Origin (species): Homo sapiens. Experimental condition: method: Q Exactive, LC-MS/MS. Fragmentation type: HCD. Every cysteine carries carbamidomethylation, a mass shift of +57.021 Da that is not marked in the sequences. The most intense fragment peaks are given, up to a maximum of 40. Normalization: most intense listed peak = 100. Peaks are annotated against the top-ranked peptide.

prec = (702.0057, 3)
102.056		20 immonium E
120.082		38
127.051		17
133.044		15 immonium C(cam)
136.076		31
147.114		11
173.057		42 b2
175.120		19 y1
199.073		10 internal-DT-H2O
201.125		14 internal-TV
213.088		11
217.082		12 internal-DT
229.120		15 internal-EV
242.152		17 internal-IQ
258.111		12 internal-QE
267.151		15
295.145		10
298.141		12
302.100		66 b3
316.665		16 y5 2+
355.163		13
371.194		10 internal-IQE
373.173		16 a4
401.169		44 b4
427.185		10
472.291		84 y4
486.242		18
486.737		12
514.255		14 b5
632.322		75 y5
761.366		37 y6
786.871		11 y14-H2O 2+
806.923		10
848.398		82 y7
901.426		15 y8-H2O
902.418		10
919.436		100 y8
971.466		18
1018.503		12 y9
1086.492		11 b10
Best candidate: GDEVIQEVDTVASECPSLR
Chance of being right: 99%
Modifications: only the fixed ones
Theoretical neutral mass: 2102.9790 Da
Matched intensity: 77%
Measured neutral mass: 2102.995 Da
Order not shown by the fragments: G1-D2, Q6-T10, P16-L18